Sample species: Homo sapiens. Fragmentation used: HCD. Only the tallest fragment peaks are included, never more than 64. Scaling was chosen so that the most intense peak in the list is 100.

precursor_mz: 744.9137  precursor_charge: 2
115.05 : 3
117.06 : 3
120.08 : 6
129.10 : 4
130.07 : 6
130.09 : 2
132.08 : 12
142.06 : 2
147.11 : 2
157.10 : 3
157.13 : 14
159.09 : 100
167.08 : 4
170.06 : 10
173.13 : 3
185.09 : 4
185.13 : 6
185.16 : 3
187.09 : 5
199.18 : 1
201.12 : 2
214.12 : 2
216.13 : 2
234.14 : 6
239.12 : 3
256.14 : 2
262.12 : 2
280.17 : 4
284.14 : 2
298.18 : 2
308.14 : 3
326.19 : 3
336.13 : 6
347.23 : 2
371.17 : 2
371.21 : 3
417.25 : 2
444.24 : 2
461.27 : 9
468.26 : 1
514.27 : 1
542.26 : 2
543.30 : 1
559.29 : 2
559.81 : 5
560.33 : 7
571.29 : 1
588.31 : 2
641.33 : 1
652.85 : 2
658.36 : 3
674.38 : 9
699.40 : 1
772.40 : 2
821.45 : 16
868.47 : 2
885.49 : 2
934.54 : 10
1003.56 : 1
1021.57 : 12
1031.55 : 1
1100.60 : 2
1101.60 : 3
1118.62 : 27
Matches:
#1 AIWPSLFNVNLSK	very high, 99%
Mods: none
Calculated mass: 1487.8136 Da
Cleavages seen: 10 of 12
From protein: Ligand-gated cation channel ZACN (ZACN, Q401N2)
Protein positions: 32-44
Taxon: Homo sapiens
Precursor neutral mass: 1487.813 Da
Labelled peaks: F immonium 120.08, y1-H2O 129.10, y1-NH3 130.09, y1 147.11, PS-CO internal 157.10, a2 157.13, W immonium 159.09, PS-H2O internal 167.08, SL-CO internal 173.13, PS internal 185.09, b2 185.13, SL internal 201.12, NV internal 214.12, y2-H2O 216.13, y2 234.14, WP-CO internal 256.14, FN internal 262.12, PSL-H2O internal 280.17, WP internal 284.14, PSL internal 298.18, y3 347.23, b3 371.21, y4-NH3 444.24, y4 461.27, b4 468.26, PSLFN internal 559.29, y10 2+ 559.81, y11 2+ 652.85, PSLFNV internal 658.36, y6 674.38, y7 821.45, y8 934.54, y9-H2O 1003.56, y9 1021.57, y10-H2O 1100.60, y10-NH3 1101.60, y10 1118.62